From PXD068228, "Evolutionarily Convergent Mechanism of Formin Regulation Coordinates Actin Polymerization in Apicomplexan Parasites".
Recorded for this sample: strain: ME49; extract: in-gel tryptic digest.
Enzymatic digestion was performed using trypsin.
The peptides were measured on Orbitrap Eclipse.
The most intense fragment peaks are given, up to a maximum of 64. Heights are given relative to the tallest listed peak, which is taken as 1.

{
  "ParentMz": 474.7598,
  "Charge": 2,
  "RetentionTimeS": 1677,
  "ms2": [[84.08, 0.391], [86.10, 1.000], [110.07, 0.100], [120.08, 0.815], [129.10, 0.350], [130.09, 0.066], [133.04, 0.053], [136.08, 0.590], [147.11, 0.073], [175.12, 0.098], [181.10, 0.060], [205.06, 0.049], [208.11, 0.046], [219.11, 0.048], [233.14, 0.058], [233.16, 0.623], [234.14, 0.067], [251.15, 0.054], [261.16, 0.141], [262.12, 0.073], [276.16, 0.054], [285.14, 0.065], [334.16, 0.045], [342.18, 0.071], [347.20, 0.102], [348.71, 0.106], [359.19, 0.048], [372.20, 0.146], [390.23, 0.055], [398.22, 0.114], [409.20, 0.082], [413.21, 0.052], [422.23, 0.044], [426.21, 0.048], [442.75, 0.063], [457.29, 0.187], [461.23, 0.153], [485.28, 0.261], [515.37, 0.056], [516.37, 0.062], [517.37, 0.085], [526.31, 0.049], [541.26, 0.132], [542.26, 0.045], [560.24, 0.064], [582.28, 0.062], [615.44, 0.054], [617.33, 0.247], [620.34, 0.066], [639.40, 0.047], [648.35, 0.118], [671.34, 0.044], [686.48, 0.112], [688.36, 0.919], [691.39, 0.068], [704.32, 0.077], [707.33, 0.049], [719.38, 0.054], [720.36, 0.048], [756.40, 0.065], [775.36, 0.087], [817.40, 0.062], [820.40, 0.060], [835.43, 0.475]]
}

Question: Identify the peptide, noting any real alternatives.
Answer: IFAGVNAEK (0.99)

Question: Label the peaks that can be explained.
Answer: 147.11 y1, 276.16 y2, 347.20 y3, 461.23 y4, 617.33 y6, 688.36 y7, 835.43 y8, 261.16 b2, 129.10 y1-H2O, 130.09 y1-NH3, 671.34 y7-NH3, 233.16 a2, 219.11 int FA, 342.18 int AGVN, 84.08 imm K-NH3, 86.10 imm L/I, 120.08 imm F